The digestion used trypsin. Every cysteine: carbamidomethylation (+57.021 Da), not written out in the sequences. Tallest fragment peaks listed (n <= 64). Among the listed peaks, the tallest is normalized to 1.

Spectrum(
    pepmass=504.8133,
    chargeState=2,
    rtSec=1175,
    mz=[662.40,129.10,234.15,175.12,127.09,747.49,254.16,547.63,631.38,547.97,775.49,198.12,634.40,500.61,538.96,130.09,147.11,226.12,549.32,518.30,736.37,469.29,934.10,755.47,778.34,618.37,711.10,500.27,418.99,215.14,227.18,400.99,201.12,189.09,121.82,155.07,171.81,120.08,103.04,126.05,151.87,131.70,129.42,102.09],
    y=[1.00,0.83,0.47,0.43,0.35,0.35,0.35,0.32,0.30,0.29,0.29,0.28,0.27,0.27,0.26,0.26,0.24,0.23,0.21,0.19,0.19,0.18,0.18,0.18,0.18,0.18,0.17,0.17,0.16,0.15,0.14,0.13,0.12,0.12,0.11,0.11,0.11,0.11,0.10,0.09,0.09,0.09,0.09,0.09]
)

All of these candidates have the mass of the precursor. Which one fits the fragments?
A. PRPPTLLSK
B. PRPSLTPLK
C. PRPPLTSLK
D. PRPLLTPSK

A. Count the b and y ions that match: 7 for A, 3 for B, 4 for C and 5 for D.

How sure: near certain, 99%
Ions assigned: 147.11 = y1, 234.15 = y2, 755.47 = y7, 254.16 = b2, 549.32 = b5, 662.40 = b6, 775.49 = b7, 129.10 = y1-H2O, 130.09 = y1-NH3, 634.40 = a6, 747.49 = a7